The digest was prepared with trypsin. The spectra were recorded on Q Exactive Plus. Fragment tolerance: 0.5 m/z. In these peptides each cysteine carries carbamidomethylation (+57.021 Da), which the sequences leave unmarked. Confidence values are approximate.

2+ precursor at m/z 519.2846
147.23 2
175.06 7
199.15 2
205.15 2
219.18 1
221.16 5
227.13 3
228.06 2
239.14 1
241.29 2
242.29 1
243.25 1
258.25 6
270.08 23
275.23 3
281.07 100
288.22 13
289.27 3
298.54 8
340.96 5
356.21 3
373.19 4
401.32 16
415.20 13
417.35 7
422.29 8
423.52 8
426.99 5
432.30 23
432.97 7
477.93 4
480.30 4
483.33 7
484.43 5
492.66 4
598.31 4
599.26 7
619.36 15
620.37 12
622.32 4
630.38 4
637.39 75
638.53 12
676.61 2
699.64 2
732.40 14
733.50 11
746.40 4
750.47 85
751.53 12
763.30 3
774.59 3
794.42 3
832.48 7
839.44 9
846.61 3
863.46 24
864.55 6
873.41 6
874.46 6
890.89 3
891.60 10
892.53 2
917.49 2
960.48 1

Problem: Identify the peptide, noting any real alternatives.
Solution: SSILNTFQK
How sure: 98%

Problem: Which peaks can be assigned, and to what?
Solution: y2 +QK (275.23), y3 +F (422.29), y5 +NT (637.39), y6 +L (750.47), y7 +I (863.46), y7++ (432.30), b2 +SS (175.06), b3 +I (288.22), b4 +L (401.32), b8 (891.60), y2-NH3 (258.25), y5-H2O (619.36), y6-H2O (732.40), y7-NH3 (846.61), b3-H2O (270.08), b6-H2O (598.31), b6-NH3 (599.26), b7-NH3 (746.40), b8-H2O (873.41), y5 iso1 (638.53), y6 iso1 (751.53), y7 iso1 (864.55), b8 iso1 (892.53)

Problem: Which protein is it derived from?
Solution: Uncharacterized membrane protein YobI (yobI, O34784), residues 72 to 80.

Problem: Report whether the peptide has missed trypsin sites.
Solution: The peptide contains none.